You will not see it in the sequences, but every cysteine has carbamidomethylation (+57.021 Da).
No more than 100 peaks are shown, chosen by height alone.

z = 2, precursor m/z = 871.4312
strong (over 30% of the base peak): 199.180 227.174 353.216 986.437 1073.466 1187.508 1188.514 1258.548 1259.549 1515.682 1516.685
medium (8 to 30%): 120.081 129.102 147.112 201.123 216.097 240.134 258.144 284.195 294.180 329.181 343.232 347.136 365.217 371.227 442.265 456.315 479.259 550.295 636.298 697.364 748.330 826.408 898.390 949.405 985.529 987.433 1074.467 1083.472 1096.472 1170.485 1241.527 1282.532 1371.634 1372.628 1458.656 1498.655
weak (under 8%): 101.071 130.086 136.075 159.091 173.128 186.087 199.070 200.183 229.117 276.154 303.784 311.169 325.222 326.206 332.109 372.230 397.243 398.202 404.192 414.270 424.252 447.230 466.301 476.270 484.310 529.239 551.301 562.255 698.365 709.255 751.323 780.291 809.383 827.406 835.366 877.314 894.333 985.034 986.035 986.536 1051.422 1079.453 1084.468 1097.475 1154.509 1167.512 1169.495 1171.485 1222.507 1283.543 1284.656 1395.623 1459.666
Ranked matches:
- IIGSLANSCEFANAFK (confidence 99%)
Mods: only the fixed ones | Monoisotopic mass: 1740.8505 Da | Precursor error: -1.5 ppm | Share of listed intensity explained: 75% | Bond coverage: 14 of 15 | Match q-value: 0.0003 | Precursor neutral mass: 1740.848 Da
Peak labels: 120.08: immonium F | 129.10: y1-H2O | 130.09: y1-NH3 | 147.11: y1 | 173.13: internal SL-CO | 186.09: internal AN | 199.18: a2 | 200.18: a2 M+1 | 201.12: internal SL | 227.17: b2 | 240.13: internal IGS-H2O | 258.14: internal IGS | 284.20: b3 | 294.18: y2 | 329.18: internal GSLA | 343.23: a4 | 353.22: b4-H2O | 365.22: y3 | 371.23: b4 | 372.23: b4 M+1 | 404.19: internal FANA | 456.32: a5 | 466.30: b5-H2O | 479.26: y4 | 484.31: b5 | 550.30: y5 | 551.30: y5 M+1 | 697.36: y6 | 698.37: y6 M+1 | 809.38: y7-NH3 | 826.41: y7 | 827.41: y7 M+1 | 986.44: y8 | 987.43: y8 M+1 | 1073.47: y9 | 1074.47: y9 M+1 | 1169.50: y10-H2O | 1170.49: y10-NH3 | 1171.49: y10-NH3 M+1 | 1187.51: y10 | 1188.51: y10 M+1 | 1241.53: y11-NH3 | 1258.55: y11 | 1259.55: y11 M+1 | 1371.63: y12 | 1372.63: y12 M+1 | 1458.66: y13 | 1459.67: y13 M+1 | 1498.66: y14-NH3 | 1515.68: y14 | 1516.69: y14 M+1

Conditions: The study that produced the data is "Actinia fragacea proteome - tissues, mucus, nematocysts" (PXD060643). Taxonomy: Actinia fragacea. Recorded for this sample: extract: SDT buffer protein extract, trypsin digest. The proteins had been digested by trypsin. The instrument in this experiment was Q Exactive HF; ions were fragmented by HCD.